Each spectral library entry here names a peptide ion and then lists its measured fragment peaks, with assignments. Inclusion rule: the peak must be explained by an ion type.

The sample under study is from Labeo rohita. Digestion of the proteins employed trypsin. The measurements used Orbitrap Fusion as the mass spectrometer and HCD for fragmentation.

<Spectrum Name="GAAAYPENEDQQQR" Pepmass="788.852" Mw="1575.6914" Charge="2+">
<MZ>136.075 175.118 200.101 243.143 271.138 406.204 434.200 559.294 572.250 653.783 674.315 803.360 917.403 1046.447 1126.470 1143.492 1306.557</MZ>
<intensity>6 4 23 8 30 12 7 10 23 10 5 4 9 5 5 100 12</intensity>
<annotation>"imm(Y)" "y1+" "b3+" "a4+" "b4+" "a5+" "b5+" "y4+" "y9++" "y10++" "y5+" "y6+" "y7+" "y8+" "y9-NH3+" "y9+" "y10+"</annotation>
</Spectrum>
Confidence: almost certain

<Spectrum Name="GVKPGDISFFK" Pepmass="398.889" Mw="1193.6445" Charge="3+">
<MZ>120.080 129.101 130.085 147.111 157.096 270.106 294.179 441.247 528.277 536.283 554.289 910.462</MZ>
<intensity>86 100 13 29 5 19 28 8 21 6 15 8</intensity>
<annotation>"imm(F)" "a2+" "y1-NH3+" "y1+" "b2+" "internal PGD" "y2+" "y3+" "y4+" "b6-H2O+" "b6+" "y8+"</annotation>
</Spectrum>
Confidence: almost certain

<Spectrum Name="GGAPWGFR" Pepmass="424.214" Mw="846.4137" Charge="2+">
<MZ>115.049 120.080 129.064 158.091 159.090 175.118 186.086 256.142 284.138 331.672 379.206 548.254 565.284 662.336</MZ>
<intensity>7 47 4 9 15 42 6 20 14 81 53 6 100 73</intensity>
<annotation>"b2+" "imm(F)" "internal GA" "a3+" "imm(W)" "y1+" "b3+" "internal PW-CO" "internal PW" "y5++" "y3+" "y4-NH3+" "y4+" "y5+"</annotation>
</Spectrum>
Confidence: highly likely